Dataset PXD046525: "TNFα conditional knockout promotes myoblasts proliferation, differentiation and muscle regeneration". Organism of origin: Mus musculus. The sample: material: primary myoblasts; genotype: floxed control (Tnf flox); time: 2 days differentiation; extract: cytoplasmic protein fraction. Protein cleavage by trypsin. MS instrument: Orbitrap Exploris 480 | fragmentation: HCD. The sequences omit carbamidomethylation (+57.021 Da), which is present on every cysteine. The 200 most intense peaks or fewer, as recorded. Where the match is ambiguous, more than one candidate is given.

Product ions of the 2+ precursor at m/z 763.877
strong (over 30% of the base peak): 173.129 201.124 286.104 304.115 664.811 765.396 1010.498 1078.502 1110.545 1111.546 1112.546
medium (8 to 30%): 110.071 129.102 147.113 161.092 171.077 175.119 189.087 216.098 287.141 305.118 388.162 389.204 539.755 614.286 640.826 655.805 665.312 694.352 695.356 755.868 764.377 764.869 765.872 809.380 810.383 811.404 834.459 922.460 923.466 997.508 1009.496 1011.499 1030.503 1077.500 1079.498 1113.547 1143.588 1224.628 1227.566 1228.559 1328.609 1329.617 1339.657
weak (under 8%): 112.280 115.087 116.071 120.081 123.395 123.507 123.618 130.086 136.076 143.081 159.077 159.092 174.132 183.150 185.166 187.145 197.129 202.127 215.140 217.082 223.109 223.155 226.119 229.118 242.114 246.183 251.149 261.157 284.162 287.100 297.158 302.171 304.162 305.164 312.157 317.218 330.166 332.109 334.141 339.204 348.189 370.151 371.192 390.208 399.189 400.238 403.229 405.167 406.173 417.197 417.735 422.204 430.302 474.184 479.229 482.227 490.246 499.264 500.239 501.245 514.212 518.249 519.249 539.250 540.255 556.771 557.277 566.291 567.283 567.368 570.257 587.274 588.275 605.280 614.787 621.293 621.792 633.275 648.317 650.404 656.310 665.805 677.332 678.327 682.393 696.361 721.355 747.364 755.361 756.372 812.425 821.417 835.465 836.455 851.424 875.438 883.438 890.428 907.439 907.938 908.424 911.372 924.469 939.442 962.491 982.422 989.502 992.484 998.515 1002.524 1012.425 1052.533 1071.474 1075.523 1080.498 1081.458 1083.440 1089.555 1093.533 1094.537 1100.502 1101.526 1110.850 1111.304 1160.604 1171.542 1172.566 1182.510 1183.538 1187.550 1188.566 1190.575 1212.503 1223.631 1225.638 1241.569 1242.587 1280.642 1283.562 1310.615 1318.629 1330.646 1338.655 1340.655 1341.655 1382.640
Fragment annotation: 304.115 is b3, 1110.545 is y9, 286.104 is b3-H2O, 1009.496 is y8, 809.380 is y6, 694.352 is y5, 171.077 is b2-H2O, 305.118 is b3 isotope, 389.204 is a4, 922.460 is y7, 175.119 is y1, 161.092 is a2, 189.087 is b2, 417.197 is b4, 302.171 is internal-ITS, 304.162 is y2, 518.249 is b5, 136.076 is Imm-Y, 390.208 is a4 isotope, 403.229 is y3, 566.291 is y4, 519.249 is b5 isotope, 330.166 is internal-TDI, 399.189 is b4-H2O, 587.274 is b6-H2O, 1223.631 is y10, 500.239 is b5-H2O, 312.157 is internal-TDI-H2O, 284.162 is internal-ITS-H2O, 677.332 is y5-NH3, 1338.655 is y11, 588.275 is b6-H2O isotope, 755.361 is p-NH3++, 605.280 is b6, 305.164 is y2 isotope
Assignment: STDITSLDQYVER 90%
Mods: none; Molecular formula: C64H103N17O26; Calculated monoisotopic mass: 1525.7260 Da; Intensity explained: 22%; Source protein: Endoplasmin (Hsp90b1, P08113); Location: 518-530; Precursor neutral mass: 1525.739 Da